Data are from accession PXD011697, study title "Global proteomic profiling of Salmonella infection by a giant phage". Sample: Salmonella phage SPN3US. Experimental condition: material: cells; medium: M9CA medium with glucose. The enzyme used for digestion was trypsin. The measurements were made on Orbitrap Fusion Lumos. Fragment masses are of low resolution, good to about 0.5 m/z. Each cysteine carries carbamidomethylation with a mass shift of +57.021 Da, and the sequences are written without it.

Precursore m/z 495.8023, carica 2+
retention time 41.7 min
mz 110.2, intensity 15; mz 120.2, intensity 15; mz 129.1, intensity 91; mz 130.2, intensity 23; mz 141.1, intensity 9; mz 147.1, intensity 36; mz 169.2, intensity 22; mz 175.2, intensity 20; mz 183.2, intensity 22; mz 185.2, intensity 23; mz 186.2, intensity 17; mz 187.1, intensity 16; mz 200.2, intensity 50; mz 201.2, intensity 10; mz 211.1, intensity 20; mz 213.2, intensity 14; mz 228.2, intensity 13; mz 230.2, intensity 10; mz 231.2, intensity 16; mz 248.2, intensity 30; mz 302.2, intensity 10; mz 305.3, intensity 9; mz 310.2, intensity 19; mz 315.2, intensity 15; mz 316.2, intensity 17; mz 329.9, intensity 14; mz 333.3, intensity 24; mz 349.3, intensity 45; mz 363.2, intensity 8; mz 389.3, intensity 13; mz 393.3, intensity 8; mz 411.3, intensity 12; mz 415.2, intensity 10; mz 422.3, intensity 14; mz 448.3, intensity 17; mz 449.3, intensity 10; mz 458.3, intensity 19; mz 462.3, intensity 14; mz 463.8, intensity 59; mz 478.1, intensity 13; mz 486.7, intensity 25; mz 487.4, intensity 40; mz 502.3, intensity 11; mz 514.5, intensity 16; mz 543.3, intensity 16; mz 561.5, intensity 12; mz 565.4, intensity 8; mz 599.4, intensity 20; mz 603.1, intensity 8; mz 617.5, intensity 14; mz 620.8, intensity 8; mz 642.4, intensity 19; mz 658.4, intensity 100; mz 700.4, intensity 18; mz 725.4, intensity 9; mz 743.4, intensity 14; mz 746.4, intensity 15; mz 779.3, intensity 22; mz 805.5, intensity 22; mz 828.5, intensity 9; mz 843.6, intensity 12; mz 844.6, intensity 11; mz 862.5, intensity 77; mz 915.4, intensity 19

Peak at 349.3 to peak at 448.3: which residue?
The residue matching the gap of 99.0 is valine (V), residue mass 99.1.

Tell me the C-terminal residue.
That is lysine (K).

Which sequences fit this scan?
#1 KGFPLVTTK (0.99)

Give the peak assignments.
120.2  immonium F
129.1  y1-H2O
147.1  y1
169.2  b2-NH3
186.2  b2
230.2  y2-H2O
231.2  y2-NH3
248.2  y2
305.3  a3
315.2  b3-H2O
316.2  b3-NH3
329.9  y6^2+
333.3  b3
349.3  y3
448.3  y4
543.3  b5
561.5  y5
642.4  b6
658.4  y6
725.4  b7-H2O
743.4  b7
805.5  y7
862.5  y8

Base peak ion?
The annotation at m/z 658.4 is y6, which stands for the last 6 residues (PLVTTK), charge 1+.